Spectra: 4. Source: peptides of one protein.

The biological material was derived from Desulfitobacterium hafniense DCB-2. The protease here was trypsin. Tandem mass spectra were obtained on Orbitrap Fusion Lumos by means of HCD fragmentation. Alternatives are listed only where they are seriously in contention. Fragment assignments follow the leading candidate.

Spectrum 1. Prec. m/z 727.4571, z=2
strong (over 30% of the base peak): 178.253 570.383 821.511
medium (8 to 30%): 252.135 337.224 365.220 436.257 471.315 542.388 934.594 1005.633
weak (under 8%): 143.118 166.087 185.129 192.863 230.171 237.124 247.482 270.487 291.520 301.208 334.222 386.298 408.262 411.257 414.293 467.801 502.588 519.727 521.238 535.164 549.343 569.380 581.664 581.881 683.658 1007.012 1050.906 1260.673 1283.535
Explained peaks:
166.087  y1
185.129  int LA
230.171  cleaved tag
237.124  y2
252.135  int PPG
301.208  b1
365.220  int PPGL
386.298  a2
414.293  b2
436.257  int PPGLA
471.315  b3
542.388  a4
549.343  int PPGLAI
570.383  b4
821.511  b7
934.594  b8
1005.633  b9
Assignment: (tmt)-AIGVPPGLAIVAF (99%)

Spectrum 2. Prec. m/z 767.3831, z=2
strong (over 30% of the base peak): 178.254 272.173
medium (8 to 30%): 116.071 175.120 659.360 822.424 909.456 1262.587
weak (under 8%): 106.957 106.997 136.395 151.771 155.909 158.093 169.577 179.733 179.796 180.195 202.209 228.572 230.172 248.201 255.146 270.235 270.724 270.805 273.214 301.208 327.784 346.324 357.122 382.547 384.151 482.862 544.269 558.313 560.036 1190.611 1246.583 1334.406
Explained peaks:
158.093  y1-NH3
175.120  y1
230.172  cleaved tag
255.146  y2-NH3
272.173  y2
273.214  a1
301.208  b1
558.313  b3
659.360  b4
822.424  b5
909.456  b6
1262.587  b9
Assignment: (tmt)-AQETYSHTDPR (99%)

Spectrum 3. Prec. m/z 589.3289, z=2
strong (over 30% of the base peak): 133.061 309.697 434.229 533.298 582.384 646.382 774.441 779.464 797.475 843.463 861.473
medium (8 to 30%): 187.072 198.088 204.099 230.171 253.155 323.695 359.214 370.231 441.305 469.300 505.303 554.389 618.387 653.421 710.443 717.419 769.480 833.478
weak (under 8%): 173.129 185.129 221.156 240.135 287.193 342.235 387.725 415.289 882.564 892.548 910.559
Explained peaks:
133.061  y1
185.129  int IA
187.072  y2-NH3
204.099  y2
230.171  cleaved tag
287.193  b1
370.231  b2-CH4SO
434.229  b2
469.300  b3-CH4SO
505.303  a3
533.298  b3
582.384  b4-CH4SO
618.387  a4
646.382  b4
653.421  b5-CH4SO
710.443  b6-CH4SO
717.419  b5
774.441  b6
797.475  b7-CH4SO
833.478  a7
843.463  b7-H2O
861.473  b7
910.559  b8-CH4SO
Assignment: (tmt)-GM(ox)VIAGSLAN (99%)

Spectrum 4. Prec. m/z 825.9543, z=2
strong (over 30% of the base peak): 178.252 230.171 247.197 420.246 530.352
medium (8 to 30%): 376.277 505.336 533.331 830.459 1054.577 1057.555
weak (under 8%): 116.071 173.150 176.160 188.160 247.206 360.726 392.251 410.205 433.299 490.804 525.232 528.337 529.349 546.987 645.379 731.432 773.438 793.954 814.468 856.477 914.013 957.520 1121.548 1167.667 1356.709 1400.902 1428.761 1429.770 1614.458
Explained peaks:
230.171  cleaved tag
376.277  y1
392.251  a1
420.246  b1
433.299  y2
505.336  a2
530.352  y3
533.331  b2
645.379  y4
731.432  b4
773.438  y5
793.954  precursor-CH4SO²⁺
814.468  b5-CH4SO
856.477  y6-CH4SO
957.520  y7-CH4SO
1054.577  y8-CH4SO
1057.555  b7-CH4SO
1121.548  b7
1167.667  y9-CH4SO
Assignment: (tmt)-W(kyn)LPTM(ox)QDPGK(tmt) (90%)

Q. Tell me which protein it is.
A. Alanine--glyoxylate transaminase (Dhaf_4850, B8G0A9).

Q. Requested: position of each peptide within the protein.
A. AQETYSHTDPR (24-34), AIGVPPGLAIVAF (197-209), WLPTMQDPGK (233-242), GMVIAGSLAN (325-334).

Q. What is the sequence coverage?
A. Residues covered: 44; residues in the protein: 390; coverage: 11%.